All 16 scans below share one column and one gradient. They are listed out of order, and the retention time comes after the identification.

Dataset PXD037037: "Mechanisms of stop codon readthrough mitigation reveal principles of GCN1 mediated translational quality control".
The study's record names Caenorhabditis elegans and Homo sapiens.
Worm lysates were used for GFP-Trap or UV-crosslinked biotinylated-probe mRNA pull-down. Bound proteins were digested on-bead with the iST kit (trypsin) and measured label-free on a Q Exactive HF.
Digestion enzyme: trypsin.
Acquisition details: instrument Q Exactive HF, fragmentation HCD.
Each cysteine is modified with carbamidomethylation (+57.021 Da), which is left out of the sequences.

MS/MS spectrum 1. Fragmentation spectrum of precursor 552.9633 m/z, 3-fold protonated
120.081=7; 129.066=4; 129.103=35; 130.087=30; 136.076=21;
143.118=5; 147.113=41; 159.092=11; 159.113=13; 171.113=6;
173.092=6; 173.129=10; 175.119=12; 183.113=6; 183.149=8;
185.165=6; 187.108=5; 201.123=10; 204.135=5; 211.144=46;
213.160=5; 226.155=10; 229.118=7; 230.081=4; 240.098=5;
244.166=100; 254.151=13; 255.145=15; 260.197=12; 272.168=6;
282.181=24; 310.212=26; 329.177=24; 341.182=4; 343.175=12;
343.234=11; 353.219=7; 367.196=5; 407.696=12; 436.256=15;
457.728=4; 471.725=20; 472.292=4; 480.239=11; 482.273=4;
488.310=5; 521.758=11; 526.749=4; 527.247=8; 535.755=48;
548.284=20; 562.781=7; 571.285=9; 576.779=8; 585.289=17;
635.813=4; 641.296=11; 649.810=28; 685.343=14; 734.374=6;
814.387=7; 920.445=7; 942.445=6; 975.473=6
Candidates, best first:
1. YRLDHEQQVEVLK, near certain
Peaks accounted for:
- 129.103: y1-H2O
- 130.087: y1-NH3
- 136.076: immonium Y
- 147.113: y1
- 260.197: y2
- 343.175: b5(2+)
- 407.696: b6(2+)
- 471.725: b7(2+)
- 488.310: y4
- 526.749: b8-H2O(2+)
- 527.247: b8-NH3(2+)
- 535.755: b8(2+)
- 548.284: b4
- 576.779: b9-NH3(2+)
- 585.289: b9(2+)
- 641.296: b10-NH3(2+)
- 649.810: b10(2+)
- 685.343: b5
- 814.387: b6
- 942.445: b7
RT: 62.1 min

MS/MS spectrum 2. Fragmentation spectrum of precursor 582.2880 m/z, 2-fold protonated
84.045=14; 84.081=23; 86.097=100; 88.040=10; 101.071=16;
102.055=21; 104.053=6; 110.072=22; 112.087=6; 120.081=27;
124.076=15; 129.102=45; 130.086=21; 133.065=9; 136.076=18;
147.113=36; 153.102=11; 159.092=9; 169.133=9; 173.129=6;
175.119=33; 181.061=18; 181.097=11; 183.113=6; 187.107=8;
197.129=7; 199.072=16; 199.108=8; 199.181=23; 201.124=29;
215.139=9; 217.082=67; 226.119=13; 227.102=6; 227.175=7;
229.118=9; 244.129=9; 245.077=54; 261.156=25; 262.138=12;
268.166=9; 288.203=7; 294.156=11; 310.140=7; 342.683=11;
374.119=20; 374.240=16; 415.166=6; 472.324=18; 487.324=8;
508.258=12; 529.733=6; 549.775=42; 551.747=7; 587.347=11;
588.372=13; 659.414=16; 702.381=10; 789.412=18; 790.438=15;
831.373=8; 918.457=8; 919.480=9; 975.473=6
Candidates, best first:
1. DEEMATLLNK, near certain
Peaks accounted for:
- 84.045: immonium E-H2O
- 84.081: immonium K-NH3
- 86.097: immonium L/I
- 88.040: a1
- 102.055: immonium E
- 104.053: immonium M
- 129.102: y1-H2O
- 130.086: y1-NH3
- 147.113: y1
- 217.082: a2
- 244.129: y2-NH3
- 245.077: b2
- 261.156: y2
- 374.119: b3
- 374.240: y3
- 487.324: y4
- 588.372: y5
- 659.414: y6
RT: 88.1 min

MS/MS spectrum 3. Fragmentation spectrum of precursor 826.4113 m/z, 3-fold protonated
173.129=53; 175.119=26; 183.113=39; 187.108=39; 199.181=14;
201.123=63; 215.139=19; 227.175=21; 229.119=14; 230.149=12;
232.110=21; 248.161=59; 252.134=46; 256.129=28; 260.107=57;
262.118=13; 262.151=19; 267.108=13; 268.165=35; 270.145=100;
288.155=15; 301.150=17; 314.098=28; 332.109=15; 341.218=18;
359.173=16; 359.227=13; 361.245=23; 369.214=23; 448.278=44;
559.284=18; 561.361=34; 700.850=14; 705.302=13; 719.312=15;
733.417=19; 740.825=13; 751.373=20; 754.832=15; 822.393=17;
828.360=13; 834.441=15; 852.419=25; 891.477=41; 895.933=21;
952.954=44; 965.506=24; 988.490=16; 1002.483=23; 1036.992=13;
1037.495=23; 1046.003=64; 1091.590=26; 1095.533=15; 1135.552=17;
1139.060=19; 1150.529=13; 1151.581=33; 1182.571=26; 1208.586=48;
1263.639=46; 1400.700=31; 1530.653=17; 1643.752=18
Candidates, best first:
1. LSSVSVNFNEHGDSLGTGDISLTK, near certain
Peaks accounted for:
- 173.129: a2
- 183.113: b2-H2O
- 187.108: internal SV
- 201.123: b2
- 215.139: internal LT
- 229.119: internal DI
- 230.149: y2-H2O
- 248.161: y2
- 262.118: internal NF
- 267.108: internal EH
- 270.145: b3-H2O
- 288.155: b3
- 301.150: internal SVN
- 361.245: y3
- 369.214: b4-H2O
- 448.278: y4
- 561.361: y5
- 700.850: y14(2+)
- 733.417: y7
- 822.393: b16(2+)
- 834.441: b8
- 891.477: y9
- 895.933: y17(2+)
- 952.954: y18(2+)
- 1002.483: y19(2+)
- 1036.992: y20-H2O(2+)
- 1037.495: y20-NH3(2+)
- 1046.003: y20(2+)
- 1091.590: y11
- 1095.533: y21(2+)
- 1139.060: y22(2+)
- 1182.571: y23(2+)
- 1263.639: y13
- 1400.700: y14
- 1643.752: b16
RT: 121.3 min

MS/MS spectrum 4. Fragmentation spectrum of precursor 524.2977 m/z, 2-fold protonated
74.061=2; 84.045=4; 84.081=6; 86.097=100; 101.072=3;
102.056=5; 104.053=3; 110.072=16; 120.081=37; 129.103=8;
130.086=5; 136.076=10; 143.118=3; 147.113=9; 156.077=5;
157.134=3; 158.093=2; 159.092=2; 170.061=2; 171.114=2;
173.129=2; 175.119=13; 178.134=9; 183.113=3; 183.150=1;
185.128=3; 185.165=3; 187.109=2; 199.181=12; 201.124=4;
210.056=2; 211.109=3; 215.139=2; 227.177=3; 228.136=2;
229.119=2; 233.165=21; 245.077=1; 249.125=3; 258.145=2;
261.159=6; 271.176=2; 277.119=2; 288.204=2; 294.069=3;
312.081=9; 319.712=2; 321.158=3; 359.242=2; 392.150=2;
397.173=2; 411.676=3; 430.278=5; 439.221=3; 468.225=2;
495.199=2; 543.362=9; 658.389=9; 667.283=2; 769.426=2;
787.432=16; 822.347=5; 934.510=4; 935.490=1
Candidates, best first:
1. LFEDLAALR, near certain
Peaks accounted for:
- 84.045: immonium E-H2O
- 86.097: immonium L/I
- 102.056: immonium E
- 120.081: immonium F
- 157.134: internal LA-CO
- 158.093: y1-NH3
- 175.119: y1
- 185.128: internal LA
- 201.124: internal DL-CO
- 229.119: internal DL
- 233.165: a2
- 245.077: internal ED
- 249.125: internal FE-CO
- 261.159: b2
- 271.176: y2-NH3
- 277.119: internal FE
- 288.204: y2
- 359.242: y3
- 430.278: y4
- 543.362: y5
- 658.389: y6
- 769.426: y7-H2O
- 787.432: y7
- 934.510: y8
RT: 125.5 min

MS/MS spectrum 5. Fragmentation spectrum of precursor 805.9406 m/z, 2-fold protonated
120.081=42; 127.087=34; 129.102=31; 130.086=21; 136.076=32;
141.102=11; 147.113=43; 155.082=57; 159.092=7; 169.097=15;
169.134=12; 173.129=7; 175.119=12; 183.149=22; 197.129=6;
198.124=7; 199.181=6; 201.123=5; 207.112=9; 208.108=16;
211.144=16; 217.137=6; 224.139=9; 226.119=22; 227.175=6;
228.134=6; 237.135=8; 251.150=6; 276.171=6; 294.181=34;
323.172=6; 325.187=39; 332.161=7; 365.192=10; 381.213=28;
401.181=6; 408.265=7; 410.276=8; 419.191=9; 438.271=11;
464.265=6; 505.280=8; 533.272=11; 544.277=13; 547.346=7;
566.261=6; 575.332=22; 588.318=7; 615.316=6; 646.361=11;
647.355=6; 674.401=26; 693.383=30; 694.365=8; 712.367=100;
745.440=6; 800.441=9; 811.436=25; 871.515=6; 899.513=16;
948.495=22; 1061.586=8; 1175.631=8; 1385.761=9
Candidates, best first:
1. GPAPLNLHVPAYSFK, near certain
Peaks accounted for:
- 120.081: immonium F
- 127.087: a2
- 129.102: y1-H2O
- 130.086: y1-NH3
- 136.076: immonium Y
- 141.102: internal PA-CO
- 147.113: y1
- 155.082: b2
- 169.097: internal PA
- 169.134: internal VP-CO
- 183.149: internal PL-CO
- 197.129: internal VP
- 198.124: a3
- 208.108: b3-H2O
- 211.144: internal PL
- 226.119: b3
- 228.134: internal LN
- 237.135: internal HV
- 251.150: internal LH
- 276.171: y2-H2O
- 294.181: y2
- 323.172: b4
- 325.187: internal PLN
- 332.161: internal PAY
- 365.192: internal NLH
- 381.213: y3
- 419.191: internal PAYS
- 438.271: internal PLNL
- 464.265: internal NLHV
- 533.272: b6-NH3
- 544.277: y4
- 566.261: internal PAYSF
- 575.332: internal PLNLH
- 588.318: y10(2+)
- 615.316: y5
- 646.361: b7-NH3
- 674.401: internal PLNLHV
- 693.383: y12(2+)
- 712.367: y6
- 800.441: b8
- 811.436: y7
- 871.515: a9
- 899.513: b9
- 948.495: y8
- 1061.586: y9
- 1175.631: y10
- 1385.761: y12
RT: 123.0 min

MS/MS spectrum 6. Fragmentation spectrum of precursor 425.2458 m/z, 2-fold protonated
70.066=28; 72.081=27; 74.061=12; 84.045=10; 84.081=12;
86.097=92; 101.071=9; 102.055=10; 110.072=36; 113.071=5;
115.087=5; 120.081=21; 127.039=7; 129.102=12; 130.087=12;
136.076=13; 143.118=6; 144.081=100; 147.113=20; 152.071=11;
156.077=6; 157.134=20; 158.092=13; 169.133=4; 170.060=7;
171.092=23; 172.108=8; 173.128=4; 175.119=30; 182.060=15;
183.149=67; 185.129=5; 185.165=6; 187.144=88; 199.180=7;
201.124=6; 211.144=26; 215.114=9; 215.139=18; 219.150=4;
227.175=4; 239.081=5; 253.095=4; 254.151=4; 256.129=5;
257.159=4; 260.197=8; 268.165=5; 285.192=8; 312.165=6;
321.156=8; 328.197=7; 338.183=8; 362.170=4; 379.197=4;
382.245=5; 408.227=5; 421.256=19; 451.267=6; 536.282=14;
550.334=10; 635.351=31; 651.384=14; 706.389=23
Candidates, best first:
1. TLVDFVR, very likely
Peaks accounted for:
- 72.081: immonium V
- 74.061: a1
- 86.097: immonium L/I
- 120.081: immonium F
- 158.092: y1-NH3
- 175.119: y1
- 187.144: a2
- 215.139: b2
- 257.159: y2-NH3
- 362.170: internal VDF
- 421.256: y3
- 536.282: y4
- 635.351: y5
RT: 94.2 min

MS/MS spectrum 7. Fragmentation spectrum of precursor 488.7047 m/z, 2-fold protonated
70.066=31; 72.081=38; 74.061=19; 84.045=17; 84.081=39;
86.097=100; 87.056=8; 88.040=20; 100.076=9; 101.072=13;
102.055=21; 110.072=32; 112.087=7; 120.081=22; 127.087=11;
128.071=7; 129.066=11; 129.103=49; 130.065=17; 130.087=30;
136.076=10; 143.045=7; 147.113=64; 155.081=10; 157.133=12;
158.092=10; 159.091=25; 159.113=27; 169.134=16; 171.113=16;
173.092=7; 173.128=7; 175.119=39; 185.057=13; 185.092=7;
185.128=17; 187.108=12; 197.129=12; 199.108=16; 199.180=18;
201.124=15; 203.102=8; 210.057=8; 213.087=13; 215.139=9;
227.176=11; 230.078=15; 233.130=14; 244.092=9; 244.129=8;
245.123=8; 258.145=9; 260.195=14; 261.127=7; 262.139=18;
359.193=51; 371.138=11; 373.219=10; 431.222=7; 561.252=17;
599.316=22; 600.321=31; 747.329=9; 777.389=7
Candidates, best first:
1. DNWSDPDK, near certain
Peaks accounted for:
- 70.066: immonium P
- 84.081: immonium K-NH3
- 87.056: immonium N
- 88.040: a1
- 129.103: y1-H2O
- 130.087: y1-NH3
- 147.113: y1
- 159.091: immonium W
- 230.078: b2
- 244.129: y2-H2O
- 262.139: y2
- 359.193: y3
- 561.252: y5
- 747.329: y6
RT: 31.1 min

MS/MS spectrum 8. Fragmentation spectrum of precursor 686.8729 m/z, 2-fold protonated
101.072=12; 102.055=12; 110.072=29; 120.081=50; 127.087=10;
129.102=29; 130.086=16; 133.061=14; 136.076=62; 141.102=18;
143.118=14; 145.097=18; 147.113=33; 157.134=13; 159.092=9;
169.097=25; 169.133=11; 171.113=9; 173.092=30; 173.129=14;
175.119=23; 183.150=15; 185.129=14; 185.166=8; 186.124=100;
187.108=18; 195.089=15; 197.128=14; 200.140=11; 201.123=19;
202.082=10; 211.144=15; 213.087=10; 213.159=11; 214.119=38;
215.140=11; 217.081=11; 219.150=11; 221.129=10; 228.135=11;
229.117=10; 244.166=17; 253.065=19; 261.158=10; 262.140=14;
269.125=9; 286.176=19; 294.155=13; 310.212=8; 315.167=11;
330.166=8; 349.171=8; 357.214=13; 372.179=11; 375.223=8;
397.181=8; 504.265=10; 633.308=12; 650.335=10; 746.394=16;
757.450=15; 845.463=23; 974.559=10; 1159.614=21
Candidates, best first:
1. NVNSIVLEEIDK, near certain
Peaks accounted for:
- 102.055: immonium E
- 129.102: y1-H2O
- 130.086: y1-NH3
- 147.113: y1
- 186.124: a2
- 214.119: b2
- 262.140: y2
- 315.167: internal NSI
- 357.214: y3-H2O
- 372.179: internal LEE
- 375.223: y3
- 397.181: b4-H2O
- 504.265: y4
- 633.308: y5
- 746.394: y6
- 845.463: y7
- 1159.614: y10
RT: 115.7 min

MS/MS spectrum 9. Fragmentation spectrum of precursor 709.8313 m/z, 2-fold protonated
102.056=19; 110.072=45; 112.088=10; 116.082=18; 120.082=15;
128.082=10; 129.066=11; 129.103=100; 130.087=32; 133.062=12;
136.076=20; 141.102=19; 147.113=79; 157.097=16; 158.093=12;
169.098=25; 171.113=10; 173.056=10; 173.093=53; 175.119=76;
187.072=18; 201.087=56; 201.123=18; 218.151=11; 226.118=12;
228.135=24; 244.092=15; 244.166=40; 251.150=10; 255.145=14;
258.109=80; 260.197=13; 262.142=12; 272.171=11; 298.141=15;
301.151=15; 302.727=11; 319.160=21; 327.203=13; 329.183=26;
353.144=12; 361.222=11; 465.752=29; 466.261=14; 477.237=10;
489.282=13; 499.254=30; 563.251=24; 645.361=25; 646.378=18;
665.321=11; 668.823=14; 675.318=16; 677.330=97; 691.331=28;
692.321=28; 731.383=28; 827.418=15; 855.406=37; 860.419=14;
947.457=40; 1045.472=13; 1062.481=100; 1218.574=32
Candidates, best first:
1. AEGVDSENQQSVR, near certain
Peaks accounted for:
- 102.056: immonium E
- 112.088: immonium R-NH3
- 158.093: y1-NH3
- 173.093: a2
- 175.119: y1
- 201.087: b2
- 258.109: b3
- 361.222: y3
- 489.282: y4
- 731.383: y6
- 860.419: y7
- 947.457: y8
- 1045.472: y9-NH3
- 1062.481: y9
- 1218.574: y11
RT: 23.0 min

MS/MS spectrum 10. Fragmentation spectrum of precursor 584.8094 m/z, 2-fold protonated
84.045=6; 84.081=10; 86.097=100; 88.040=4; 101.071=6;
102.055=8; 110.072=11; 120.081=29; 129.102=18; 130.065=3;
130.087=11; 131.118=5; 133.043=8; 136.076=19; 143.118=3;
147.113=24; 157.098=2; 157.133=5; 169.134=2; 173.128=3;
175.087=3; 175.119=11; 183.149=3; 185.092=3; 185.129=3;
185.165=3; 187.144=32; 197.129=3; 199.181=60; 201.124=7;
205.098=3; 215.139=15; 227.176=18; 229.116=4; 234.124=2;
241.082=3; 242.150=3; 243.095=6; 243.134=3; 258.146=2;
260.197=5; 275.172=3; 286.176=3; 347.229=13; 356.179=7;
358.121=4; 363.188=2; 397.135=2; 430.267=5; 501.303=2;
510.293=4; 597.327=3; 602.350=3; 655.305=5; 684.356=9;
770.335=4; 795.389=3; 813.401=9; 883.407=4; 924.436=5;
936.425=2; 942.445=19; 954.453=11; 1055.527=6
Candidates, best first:
1. LLEESSYSLK, near certain
Peaks accounted for:
- 84.045: immonium E-H2O
- 84.081: immonium K-NH3
- 86.097: immonium L/I
- 102.055: immonium E
- 129.102: y1-H2O
- 130.087: y1-NH3
- 136.076: immonium Y
- 147.113: y1
- 173.128: internal SL-CO
- 199.181: a2
- 201.124: internal SL
- 215.139: internal LE-CO
- 227.176: b2
- 243.134: internal LE
- 260.197: y2
- 347.229: y3
- 510.293: y4
- 597.327: y5
- 684.356: y6
- 795.389: y7-H2O
- 813.401: y7
- 924.436: y8-H2O
- 942.445: y8
- 1055.527: y9
RT: 74.7 min

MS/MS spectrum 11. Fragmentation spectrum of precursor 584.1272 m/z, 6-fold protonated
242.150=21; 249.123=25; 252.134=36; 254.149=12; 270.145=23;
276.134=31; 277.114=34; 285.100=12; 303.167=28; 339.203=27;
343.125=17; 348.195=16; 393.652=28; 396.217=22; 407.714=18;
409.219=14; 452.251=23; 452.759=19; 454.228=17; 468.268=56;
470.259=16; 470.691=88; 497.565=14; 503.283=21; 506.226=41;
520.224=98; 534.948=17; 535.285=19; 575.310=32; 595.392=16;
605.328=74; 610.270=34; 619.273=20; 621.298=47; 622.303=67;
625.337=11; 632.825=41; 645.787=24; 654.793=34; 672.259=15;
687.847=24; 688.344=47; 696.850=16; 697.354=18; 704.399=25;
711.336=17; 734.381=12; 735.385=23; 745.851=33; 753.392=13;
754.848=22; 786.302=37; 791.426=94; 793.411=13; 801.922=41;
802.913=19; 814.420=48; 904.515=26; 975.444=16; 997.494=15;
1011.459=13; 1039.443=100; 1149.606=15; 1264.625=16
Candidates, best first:
1. M[+15.9949]HSYHNPGVPTALSIFEPLQDGSTISVHGHVR, near certain
Peaks accounted for:
- 242.150: internal LQ
- 252.134: internal PTA-H2O
- 254.149: internal PGV
- 270.145: internal PTA
- 285.100: b2
- 303.167: y5(2+)
- 339.203: internal PLQ
- 393.652: b6(2+)
- 396.217: y7(2+)
- 452.251: internal PGVPT
- 452.759: y8(2+)
- 454.228: internal PLQD
- 468.268: y4
- 470.259: internal PTALS
- 470.691: b8(2+)
- 503.283: y9(2+)
- 520.224: b9(2+)
- 534.948: y15(3+)
- 535.285: y15(3+) 13C
- 575.310: y11(2+)
- 605.328: y5
- 610.270: b11-H2O(2+)
- 619.273: b11(2+)
- 632.825: y12(2+)
- 645.787: b12-H2O(2+)
- 654.793: b12(2+)
- 672.259: b5
- 687.847: y13-H2O(2+)
- 688.344: y13-NH3(2+)
- 696.850: y13(2+)
- 697.354: y13(2+) 13C
- 704.399: y6
- 711.336: b13(2+)
- 745.851: b14-H2O(2+)
- 753.392: y14(2+)
- 754.848: b14(2+)
- 786.302: b6
- 791.426: y7
- 793.411: y15-NH3(2+)
- 801.922: y15(2+)
- 904.515: y8
- 975.444: b9-CH4SO
- 1039.443: b9
- 1149.606: y11
- 1264.625: y12
RT: 130.2 min

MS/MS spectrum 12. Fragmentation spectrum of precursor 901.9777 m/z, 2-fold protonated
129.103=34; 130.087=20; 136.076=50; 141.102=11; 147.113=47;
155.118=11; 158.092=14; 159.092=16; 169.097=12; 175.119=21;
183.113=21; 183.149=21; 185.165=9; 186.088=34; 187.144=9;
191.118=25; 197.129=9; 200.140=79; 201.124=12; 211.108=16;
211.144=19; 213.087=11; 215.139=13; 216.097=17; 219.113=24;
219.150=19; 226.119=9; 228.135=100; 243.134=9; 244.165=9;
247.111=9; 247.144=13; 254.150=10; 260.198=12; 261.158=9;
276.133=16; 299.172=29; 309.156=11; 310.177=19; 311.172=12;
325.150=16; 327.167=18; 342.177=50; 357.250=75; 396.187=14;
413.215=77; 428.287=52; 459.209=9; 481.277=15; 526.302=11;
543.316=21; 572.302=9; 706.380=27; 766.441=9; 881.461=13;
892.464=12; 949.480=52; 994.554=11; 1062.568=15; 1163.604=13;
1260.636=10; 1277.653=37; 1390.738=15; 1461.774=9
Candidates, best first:
1. NLNAINTIGWYDAPLK, near certain
Peaks accounted for:
- 129.103: y1-H2O
- 130.087: y1-NH3
- 136.076: immonium Y
- 141.102: internal AP-CO
- 147.113: y1
- 158.092: internal NA-CO
- 159.092: immonium W
- 169.097: internal AP
- 183.149: internal PL-CO
- 186.088: internal NA
- 187.144: internal TI-CO
- 197.129: internal TI-H2O
- 200.140: a2
- 211.108: b2-NH3
- 211.144: internal PL
- 215.139: internal TI
- 216.097: internal NT
- 228.135: b2
- 260.198: y2
- 299.172: internal LNA
- 325.150: b3-NH3
- 342.177: b3
- 357.250: y3
- 396.187: b4-NH3
- 413.215: b4
- 428.287: y4
- 526.302: b5
- 543.316: y5
- 706.380: y6
- 892.464: y7
- 949.480: y8
- 1062.568: y9
- 1163.604: y10
- 1260.636: b11
- 1277.653: y11
- 1390.738: y12
- 1461.774: y13
RT: 141.3 min

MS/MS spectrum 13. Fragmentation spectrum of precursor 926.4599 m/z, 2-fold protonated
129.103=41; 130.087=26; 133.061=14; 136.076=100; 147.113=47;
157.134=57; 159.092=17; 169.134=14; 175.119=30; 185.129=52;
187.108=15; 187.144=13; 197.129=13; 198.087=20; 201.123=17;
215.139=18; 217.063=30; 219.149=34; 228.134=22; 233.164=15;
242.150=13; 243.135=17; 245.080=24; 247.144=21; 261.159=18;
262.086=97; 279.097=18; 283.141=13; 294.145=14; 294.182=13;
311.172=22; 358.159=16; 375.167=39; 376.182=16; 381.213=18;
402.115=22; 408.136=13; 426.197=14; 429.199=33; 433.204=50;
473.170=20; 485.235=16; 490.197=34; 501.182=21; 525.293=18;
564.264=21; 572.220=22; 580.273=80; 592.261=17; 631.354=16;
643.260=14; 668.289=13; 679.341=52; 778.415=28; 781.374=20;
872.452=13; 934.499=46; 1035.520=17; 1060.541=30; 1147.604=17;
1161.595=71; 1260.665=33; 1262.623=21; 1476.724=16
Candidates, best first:
1. ALEDYVTSEVNHLSFK, near certain
Peaks accounted for:
- 129.103: y1-H2O
- 130.087: y1-NH3
- 136.076: immonium Y
- 147.113: y1
- 157.134: a2
- 185.129: b2
- 294.182: y2
- 358.159: internal LED
- 381.213: y3
- 429.199: b4
- 564.264: a5
- 592.261: b5
- 631.354: y5
- 1060.541: y9
- 1161.595: y10
- 1260.665: y11
RT: 138.9 min

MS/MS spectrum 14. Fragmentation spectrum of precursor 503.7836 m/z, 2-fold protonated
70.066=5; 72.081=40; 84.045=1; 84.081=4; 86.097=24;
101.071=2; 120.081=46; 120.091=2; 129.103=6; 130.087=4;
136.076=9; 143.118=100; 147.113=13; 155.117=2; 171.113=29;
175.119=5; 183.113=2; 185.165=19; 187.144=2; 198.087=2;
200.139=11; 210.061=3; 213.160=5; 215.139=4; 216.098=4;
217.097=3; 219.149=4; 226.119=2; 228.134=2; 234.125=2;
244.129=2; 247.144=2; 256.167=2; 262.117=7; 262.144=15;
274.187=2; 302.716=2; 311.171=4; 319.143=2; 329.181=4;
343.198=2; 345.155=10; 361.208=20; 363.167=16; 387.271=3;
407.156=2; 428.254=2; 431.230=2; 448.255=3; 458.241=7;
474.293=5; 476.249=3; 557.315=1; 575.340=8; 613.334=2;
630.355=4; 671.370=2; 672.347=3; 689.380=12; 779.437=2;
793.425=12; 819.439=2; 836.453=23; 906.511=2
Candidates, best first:
1. AVFNTIVDK, near certain
Peaks accounted for:
- 72.081: immonium V
- 84.081: immonium K-NH3
- 86.097: immonium L/I
- 120.081: immonium F
- 129.103: y1-H2O
- 130.087: y1-NH3
- 143.118: a2
- 147.113: y1
- 171.113: b2
- 185.165: internal IV-CO
- 187.144: internal TI-CO
- 198.087: internal NT-H2O
- 213.160: internal IV
- 215.139: internal TI
- 216.098: internal NT
- 219.149: internal VF-CO
- 234.125: internal FN-CO
- 244.129: y2-H2O
- 247.144: internal VF
- 262.117: internal FN
- 311.171: internal NTI-H2O
- 329.181: internal NTI
- 343.198: y3-H2O
- 345.155: internal FNT-H2O
- 361.208: y3
- 363.167: internal FNT
- 428.254: internal NTIV
- 474.293: y4
- 476.249: internal FNTI
- 575.340: y5
- 671.370: y6-H2O
- 689.380: y6
- 836.453: y7
RT: 78.9 min

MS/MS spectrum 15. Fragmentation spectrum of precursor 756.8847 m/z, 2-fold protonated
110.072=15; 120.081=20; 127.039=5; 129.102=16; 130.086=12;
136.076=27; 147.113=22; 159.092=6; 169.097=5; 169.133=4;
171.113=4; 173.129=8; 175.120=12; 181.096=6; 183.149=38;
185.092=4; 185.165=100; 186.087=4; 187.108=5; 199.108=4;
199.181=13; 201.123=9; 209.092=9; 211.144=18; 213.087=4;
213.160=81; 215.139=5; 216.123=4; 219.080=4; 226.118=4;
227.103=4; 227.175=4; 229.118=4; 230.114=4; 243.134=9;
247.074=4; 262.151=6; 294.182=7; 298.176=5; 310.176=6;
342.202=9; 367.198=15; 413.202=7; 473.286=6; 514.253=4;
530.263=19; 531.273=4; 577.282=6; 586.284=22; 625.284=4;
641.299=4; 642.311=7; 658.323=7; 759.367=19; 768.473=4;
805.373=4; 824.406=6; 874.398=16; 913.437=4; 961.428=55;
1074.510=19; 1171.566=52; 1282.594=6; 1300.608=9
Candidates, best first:
1. VLEPLSDTQYGYK, near certain
Peaks accounted for:
- 129.102: y1-H2O
- 130.086: y1-NH3
- 136.076: immonium Y
- 147.113: y1
- 173.129: internal LS-CO
- 183.149: internal PL-CO
- 185.165: a2
- 199.108: internal EP-CO
- 201.123: internal LS
- 209.092: internal EP-H2O
- 211.144: internal PL
- 213.160: b2
- 215.139: internal LE-CO
- 227.103: internal EP
- 230.114: internal TQ
- 243.134: internal LE
- 298.176: internal PLS
- 310.176: y2
- 342.202: b3
- 367.198: y3
- 413.202: internal PLSD
- 514.253: internal PLSDT
- 530.263: y4
- 577.282: y10-H2O(2+)
- 586.284: y10(2+)
- 641.299: y5-NH3
- 642.311: internal PLSDTQ
- 658.323: y5
- 759.367: y6
- 874.398: y7
- 961.428: y8
- 1074.510: y9
- 1171.566: y10
- 1282.594: y11-H2O
- 1300.608: y11
RT: 94.1 min

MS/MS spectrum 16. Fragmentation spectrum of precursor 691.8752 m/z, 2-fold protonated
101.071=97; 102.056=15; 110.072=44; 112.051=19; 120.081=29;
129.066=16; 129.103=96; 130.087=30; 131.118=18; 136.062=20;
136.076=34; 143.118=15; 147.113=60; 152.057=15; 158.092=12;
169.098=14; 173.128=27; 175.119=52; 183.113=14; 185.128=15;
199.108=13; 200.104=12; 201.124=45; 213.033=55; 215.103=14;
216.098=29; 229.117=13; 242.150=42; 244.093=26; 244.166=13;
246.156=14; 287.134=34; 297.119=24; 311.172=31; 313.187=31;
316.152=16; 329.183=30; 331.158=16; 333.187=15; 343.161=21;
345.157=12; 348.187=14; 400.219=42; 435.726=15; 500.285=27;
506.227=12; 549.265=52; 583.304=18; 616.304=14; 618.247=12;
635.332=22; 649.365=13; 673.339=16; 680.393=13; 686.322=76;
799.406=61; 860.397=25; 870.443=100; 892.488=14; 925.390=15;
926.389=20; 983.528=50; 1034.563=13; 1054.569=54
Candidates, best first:
1. LSQALALHSESAR, near certain
Peaks accounted for:
- 101.071: immonium Q
- 102.056: immonium E
- 110.072: immonium H
- 158.092: y1-NH3
- 173.128: a2
- 175.119: y1
- 183.113: b2-H2O
- 185.128: internal AL
- 200.104: internal QA
- 201.124: b2
- 216.098: internal SQ
- 246.156: y2
- 287.134: internal SQA
- 311.172: b3-H2O
- 313.187: internal QAL
- 329.183: b3
- 333.187: y3
- 400.219: b4
- 435.726: y8(2+)
- 549.265: y5
- 583.304: y11-NH3(2+)
- 635.332: y12(2+)
- 680.393: b7-NH3
- 686.322: y6
- 799.406: y7
- 870.443: y8
- 983.528: y9
- 1054.569: y10
RT: 48.8 min